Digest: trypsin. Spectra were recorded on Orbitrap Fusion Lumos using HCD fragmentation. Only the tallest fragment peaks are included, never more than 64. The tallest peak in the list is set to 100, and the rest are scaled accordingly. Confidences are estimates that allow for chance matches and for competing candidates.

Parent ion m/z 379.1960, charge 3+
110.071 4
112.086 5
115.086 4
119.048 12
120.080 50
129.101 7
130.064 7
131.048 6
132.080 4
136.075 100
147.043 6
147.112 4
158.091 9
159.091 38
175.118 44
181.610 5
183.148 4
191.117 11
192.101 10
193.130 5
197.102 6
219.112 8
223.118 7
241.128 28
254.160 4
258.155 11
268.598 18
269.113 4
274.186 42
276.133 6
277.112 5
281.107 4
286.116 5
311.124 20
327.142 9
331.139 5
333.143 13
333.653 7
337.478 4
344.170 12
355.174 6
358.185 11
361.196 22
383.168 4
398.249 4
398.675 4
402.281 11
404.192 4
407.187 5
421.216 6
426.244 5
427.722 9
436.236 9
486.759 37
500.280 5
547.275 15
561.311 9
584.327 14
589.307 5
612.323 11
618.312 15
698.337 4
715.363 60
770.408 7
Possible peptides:
  YTRPAWWR	secure
Modifications: none; Formula: C55H74N16O11; Observed mass: 1134.566 Da; Order not shown by the fragments: none
Ions assigned: {"imm(R-NH3)": 112.086, "imm(Y)": 136.075, "y_1-NH3": 158.091, "imm(W)": 159.091, "y_1": 175.118, "int. RP": 254.160, "int. TR": 258.155, "y_2-NH3": 344.170, "int. PAW": 355.174, "y_5(2+)": 358.185, "y_2": 361.196, "b_3-NH3": 404.192, "b_3": 421.216, "int. TRPA": 426.244, "y_6-NH3(2+)": 427.722, "y_6(2+)": 436.236, "y_7(2+)": 486.759, "y_3": 547.275, "a_5": 561.311, "b_5": 589.307, "y_4": 618.312, "y_5-NH3": 698.337, "y_5": 715.363}